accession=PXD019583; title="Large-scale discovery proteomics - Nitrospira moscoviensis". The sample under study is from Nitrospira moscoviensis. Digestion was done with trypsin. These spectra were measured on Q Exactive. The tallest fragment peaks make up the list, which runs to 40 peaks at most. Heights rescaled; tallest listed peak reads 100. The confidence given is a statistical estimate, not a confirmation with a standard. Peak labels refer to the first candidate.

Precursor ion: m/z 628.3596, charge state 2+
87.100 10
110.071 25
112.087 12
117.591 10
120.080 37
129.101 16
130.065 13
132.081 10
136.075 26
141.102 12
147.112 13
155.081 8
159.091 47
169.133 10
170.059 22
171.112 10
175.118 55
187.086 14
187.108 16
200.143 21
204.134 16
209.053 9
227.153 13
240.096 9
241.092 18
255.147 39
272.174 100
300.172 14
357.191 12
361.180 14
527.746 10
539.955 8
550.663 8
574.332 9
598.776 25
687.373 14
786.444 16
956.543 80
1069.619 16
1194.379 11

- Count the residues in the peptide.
  Residue count: 11.

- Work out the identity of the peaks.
  y1+ +R at 175.118, y3+ +AD at 361.180, y6+ +NLV at 687.373, y7+ +V at 786.444, y9+ +GL at 956.543, y10+ +I at 1069.619, b2+ +WI at 300.172, b3+ +G at 357.191, a2+ at 272.174, int. IG at 171.112, imm. R-NH3 at 112.087, imm. W at 159.091

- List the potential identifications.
  WIGLVNLVADR - 99%